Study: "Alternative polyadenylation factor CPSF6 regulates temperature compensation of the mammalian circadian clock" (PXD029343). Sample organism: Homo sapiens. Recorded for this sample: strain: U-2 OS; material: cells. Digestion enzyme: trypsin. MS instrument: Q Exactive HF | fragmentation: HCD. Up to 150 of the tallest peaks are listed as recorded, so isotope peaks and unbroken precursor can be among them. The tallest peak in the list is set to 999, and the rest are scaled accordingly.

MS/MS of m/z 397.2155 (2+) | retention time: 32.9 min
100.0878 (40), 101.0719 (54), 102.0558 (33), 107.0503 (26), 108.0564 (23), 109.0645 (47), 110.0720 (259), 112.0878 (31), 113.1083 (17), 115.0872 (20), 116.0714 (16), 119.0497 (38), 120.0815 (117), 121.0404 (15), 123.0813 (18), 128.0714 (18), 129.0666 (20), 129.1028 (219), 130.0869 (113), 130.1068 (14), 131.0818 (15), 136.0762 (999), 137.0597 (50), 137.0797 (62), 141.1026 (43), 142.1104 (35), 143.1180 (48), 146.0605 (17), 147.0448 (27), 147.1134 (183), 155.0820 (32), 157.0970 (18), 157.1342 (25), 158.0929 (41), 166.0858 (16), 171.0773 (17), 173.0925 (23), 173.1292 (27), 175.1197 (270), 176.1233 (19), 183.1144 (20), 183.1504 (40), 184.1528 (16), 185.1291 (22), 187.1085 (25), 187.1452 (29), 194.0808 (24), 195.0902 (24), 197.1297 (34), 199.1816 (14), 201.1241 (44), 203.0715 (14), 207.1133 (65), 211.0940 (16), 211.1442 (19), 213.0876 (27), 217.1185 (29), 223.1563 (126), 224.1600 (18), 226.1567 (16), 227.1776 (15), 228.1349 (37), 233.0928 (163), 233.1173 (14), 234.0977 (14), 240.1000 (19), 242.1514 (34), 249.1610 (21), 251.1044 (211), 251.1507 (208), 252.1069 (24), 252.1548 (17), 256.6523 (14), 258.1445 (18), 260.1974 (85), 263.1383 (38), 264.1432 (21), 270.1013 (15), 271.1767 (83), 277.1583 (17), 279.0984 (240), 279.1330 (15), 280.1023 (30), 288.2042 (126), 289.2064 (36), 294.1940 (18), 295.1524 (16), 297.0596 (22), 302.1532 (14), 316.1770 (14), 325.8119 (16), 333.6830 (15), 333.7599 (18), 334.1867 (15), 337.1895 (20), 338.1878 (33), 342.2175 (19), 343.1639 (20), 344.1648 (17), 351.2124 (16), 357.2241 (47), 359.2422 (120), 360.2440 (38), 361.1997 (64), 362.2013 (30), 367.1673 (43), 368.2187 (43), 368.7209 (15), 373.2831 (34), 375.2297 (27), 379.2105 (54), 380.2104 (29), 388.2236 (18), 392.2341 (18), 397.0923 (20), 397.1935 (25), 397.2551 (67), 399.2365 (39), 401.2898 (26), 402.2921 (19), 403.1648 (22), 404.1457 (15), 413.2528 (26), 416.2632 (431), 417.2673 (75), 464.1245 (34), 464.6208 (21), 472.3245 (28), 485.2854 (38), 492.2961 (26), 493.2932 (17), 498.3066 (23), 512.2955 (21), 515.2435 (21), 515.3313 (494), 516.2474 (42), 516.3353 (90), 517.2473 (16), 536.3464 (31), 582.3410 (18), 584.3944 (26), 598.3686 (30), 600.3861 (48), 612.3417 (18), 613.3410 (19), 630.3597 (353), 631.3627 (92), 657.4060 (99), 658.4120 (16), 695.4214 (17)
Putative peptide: YDVGAIR
Est. probability: 0.99
PTMs: none; Elemental formula: C35H56N10O11; Precursor mass error: +4.3 ppm; Intensity explained: 52%; Cleavages seen: 6 of 6; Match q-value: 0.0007; Order not fixed by the main ion series: none
Fragment matches: y1 = 175.1197 | y2 = 288.2042 | y3 = 359.2422 | y4 = 416.2632 | y5 = 515.3313 | y6 = 630.3597 | b2 = 279.0984 | y1-NH3 = 158.0929 | y2-NH3 = 271.1767 | y3-NH3 = 342.2175 | y4-NH3 = 399.2365 | y5-NH3 = 498.3066 | a2 = 251.1044 | internal-GA-CO = 101.0719 | internal-GA = 129.0666 | internal-VG-CO = 129.1028 | internal-VG = 157.0970 | internal-AI-CO = 157.1342 | internal-AI = 185.1291 | internal-VGA = 228.1349 | internal-GAI = 242.1514 | internal-DVGA = 343.1639 | immonium R-NH3 = 112.0878 | immonium Y = 136.0762 | internal-VG-CO M+1 = 130.1068 | immonium Y M+1 = 137.0797 | y1 M+1 = 176.1233 | a2 M+1 = 252.1069 | b2 M+1 = 280.1023 | y2 M+1 = 289.2064 | y3 M+1 = 360.2440 | y4 M+1 = 417.2673 | y5 M+1 = 516.3353 | y6 M+1 = 631.3627